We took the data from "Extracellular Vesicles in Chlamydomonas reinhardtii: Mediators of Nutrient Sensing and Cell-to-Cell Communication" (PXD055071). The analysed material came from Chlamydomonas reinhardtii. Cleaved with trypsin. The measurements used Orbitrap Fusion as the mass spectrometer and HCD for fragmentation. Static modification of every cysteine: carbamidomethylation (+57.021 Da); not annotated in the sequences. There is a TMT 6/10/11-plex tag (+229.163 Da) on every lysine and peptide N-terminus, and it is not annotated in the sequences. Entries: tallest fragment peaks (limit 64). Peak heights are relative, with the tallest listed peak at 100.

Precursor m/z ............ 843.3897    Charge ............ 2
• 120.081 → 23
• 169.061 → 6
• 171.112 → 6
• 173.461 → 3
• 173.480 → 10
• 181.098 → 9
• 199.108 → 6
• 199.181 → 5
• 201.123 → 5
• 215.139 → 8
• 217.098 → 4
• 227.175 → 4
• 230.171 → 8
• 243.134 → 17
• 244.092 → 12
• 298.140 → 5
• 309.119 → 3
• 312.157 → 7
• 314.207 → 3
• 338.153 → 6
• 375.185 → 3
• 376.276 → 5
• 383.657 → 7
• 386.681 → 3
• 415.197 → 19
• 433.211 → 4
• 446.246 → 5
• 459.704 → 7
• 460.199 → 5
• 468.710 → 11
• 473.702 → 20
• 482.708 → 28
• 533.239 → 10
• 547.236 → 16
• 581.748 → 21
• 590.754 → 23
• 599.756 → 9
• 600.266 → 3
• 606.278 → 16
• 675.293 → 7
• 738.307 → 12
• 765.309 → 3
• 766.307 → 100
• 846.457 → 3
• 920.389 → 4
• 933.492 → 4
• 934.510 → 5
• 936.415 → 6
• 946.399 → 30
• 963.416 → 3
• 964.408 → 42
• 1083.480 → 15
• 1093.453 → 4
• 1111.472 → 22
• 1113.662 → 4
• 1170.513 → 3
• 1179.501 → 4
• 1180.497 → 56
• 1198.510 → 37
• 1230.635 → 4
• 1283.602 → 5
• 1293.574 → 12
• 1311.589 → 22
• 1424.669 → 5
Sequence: SECCPTFSLLEGG
Confidence in the match: firm
Formula: C68[13C]4H113N16[15N]O25S2; Monoisotopic mass: 1684.7639 Da; Error: +0.5 ppm; Share of listed intensity explained: 65%; Bond coverage: 8 of 12; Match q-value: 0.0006; Protein: Pherophorin domain-containing protein (CHLRE_11g483250v5, A0A2K3D8W9); Peptide ends: one end was not made by the enzyme
Explained peaks:
120.081  immonium F
171.112  int(PT-CO)
181.098  int(PT-H2O)
199.108  int(PT)
199.181  int(LL-CO)
201.123  int(SL)
215.139  int(LE-CO)
227.175  int(LL)
230.171  whole tag
243.134  int(LE)
244.092  y3-H2O
314.207  int(SLL)
375.185  y4
433.211  int(PTFS)
446.246  b2
606.278  b3
738.307  a4
766.307  b4
936.415  a6
946.399  b6-H2O
964.408  b6
1083.480  a7
1093.453  b7-H2O
1111.472  b7
1170.513  a8
1180.497  b8-H2O
1198.510  b8
1283.602  a9
1293.574  b9-H2O
1311.589  b9
1424.669  b10